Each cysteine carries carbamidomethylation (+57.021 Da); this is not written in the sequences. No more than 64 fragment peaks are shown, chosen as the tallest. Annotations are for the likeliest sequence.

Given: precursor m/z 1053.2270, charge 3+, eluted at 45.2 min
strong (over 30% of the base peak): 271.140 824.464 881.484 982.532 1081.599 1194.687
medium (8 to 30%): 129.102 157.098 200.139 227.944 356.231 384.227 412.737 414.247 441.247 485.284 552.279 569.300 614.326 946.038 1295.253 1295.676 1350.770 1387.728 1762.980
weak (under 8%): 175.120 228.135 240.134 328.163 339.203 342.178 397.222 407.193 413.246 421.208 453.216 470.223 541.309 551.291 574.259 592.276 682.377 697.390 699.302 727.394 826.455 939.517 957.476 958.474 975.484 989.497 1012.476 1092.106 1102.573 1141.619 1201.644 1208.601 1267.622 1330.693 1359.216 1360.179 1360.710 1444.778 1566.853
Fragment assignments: 175.12 y1 | 414.25 y4 | 485.28 y5 | 614.33 y6 | 824.46 y8 | 412.74 y8++ | 881.48 y9 | 982.53 y10 | 1081.60 y11 | 541.31 y11++ | 1194.69 y12 | 1350.77 y14 | 1566.85 y16 | 1762.98 y18 | 946.04 y19++ | 1141.62 y22++ | 1330.69 y26++ | 1359.22 y27++ | 1387.73 y28++ | 157.10 b2 | 271.14 b3 | 384.23 b4 | 441.25 b5 | 569.30 b7 | 975.48 b11 | 397.22 y4-NH3 | 551.29 b7-H2O | 552.28 b7-NH3 | 957.48 b11-H2O | 958.47 b11-NH3 | 129.10 a2 | 356.23 a4 | 200.14 int NI-CO | 228.14 int NI | 240.13 int APA | 342.18 int NIGG | 407.19 int GSYV | 421.21 int YEK | 470.22 int PVSEG
Candidates, best first:
1. GVNIGGAGSYVYEKPVSEGVLVTGPIEAPAAR, very strong, 99%
Elemental formula: C141H225N37O45 | Monoisotopic mass: 3156.6455 Da | Intensity explained: 83% | Bonds covered: 21 of 31 | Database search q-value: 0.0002

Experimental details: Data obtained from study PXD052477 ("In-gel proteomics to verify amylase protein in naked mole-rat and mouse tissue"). The study's record names Mus musculus and Heterocephalus glaber. Recorded for this sample: extract: in-gel tryptic digest. The proteins underwent trypsin digestion. Acquisition details: instrument Orbitrap Exploris 480, fragmentation HCD.